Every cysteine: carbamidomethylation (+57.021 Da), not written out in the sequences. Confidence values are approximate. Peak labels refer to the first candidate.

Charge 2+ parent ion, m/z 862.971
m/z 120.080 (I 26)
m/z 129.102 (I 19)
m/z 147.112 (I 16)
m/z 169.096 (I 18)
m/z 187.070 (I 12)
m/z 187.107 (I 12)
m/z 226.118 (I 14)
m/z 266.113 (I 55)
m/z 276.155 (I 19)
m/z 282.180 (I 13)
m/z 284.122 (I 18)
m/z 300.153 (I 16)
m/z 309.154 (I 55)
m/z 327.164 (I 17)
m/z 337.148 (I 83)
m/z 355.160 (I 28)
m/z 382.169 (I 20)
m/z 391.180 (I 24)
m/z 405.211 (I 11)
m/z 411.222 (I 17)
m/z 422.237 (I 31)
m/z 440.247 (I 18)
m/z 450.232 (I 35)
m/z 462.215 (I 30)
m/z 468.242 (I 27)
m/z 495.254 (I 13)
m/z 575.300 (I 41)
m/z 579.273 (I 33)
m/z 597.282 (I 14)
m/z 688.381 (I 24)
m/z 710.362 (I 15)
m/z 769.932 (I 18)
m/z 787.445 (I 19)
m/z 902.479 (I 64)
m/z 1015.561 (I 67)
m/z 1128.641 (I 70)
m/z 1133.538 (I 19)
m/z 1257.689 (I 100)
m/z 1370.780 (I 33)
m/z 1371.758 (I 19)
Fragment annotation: y1 +K (147.112) | y2 +E (276.155) | y3 +D (391.180) | y4 +A (462.215) | y5 +L (575.300) | y6 +I (688.381) | y7 +V (787.445) | y8 +D (902.479) | y9 +L (1015.561) | y10 +L (1128.641) | y11 +E (1257.689) | y12 +L (1370.780) | y14²⁺ +PA (769.932) | b2 +EG (187.070) | b3 +P (284.122) | b4 +A (355.160) | b5 +L (468.242) | b6 +E (597.282) | b7 +L (710.362) | y1-H2O (129.102) | b3-H2O (266.113) | b4-H2O (337.148) | b5-H2O (450.232) | b6-H2O (579.273) | a4 (327.164) | a5 (440.247) | PA internal (169.096) | GPA internal (226.118) | PAL internal (282.180) | LAD internal (300.153) | PALE internal (411.222)
Possible identities:
1. EGPALELLDVILADEK | 99%
Modified residues: none
Calculated monoisotopic mass: 1723.9244 Da
Explained intensity: 83%
Protein's organism: Marchantia polymorpha
Measured neutral mass: 1723.927 Da
Stretches of unproven order: E1-G2

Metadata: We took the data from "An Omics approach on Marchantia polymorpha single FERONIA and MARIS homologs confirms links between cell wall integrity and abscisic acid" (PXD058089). Sample organism: Marchantia polymorpha. Experimental condition: run type: fraction series; material: thallus with rhizoids; pooled conditions: Tak-1, Tak-2, Mpfer-1, Mpmri-1; extract: strong cation exchange fractionation; fraction: SCX fraction 7. Peptides were produced with trypsin as the protease. MS2 spectra: HCD, acquired on Q Exactive Plus.